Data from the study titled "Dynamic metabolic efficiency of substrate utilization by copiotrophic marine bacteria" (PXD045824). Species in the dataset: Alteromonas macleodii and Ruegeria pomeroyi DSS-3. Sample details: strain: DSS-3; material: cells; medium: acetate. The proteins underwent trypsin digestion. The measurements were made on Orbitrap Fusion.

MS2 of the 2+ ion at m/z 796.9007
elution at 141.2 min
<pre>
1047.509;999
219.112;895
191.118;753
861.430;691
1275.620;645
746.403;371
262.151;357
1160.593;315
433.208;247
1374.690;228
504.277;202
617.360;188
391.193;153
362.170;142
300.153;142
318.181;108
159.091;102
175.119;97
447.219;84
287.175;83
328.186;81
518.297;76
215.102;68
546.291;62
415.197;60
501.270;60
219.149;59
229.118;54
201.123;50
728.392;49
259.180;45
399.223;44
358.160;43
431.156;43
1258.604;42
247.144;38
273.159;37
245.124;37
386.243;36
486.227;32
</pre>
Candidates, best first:
#1 AFVDLWDEILESR	firm
PTMs: none
Monoisotopic mass: 1591.7882 Da
Backbone bonds with an ion: 11 of 12
Taxon: Ruegeria pomeroyi
Observed mass: 1591.787 Da
Stretches of unproven order: A1-F2
Matched peaks:
159.091,imm. W
175.119,y1
191.118,a2
201.123,internal DL-CO
215.102,internal VD
219.112,b2
219.149,internal FV-CO
229.118,internal DL
245.124,y2-NH3
247.144,internal FV
262.151,y2
318.181,b3
328.186,internal VDL
358.160,internal DEI
362.170,internal FVD
391.193,y3
415.197,b4-H2O
431.156,internal WDE
433.208,b4
504.277,y4
518.297,a5
546.291,b5
617.360,y5
728.392,y6-H2O
746.403,y6
861.430,y7
1047.509,y8
1160.593,y9
1258.604,y10-NH3
1275.620,y10
1374.690,y11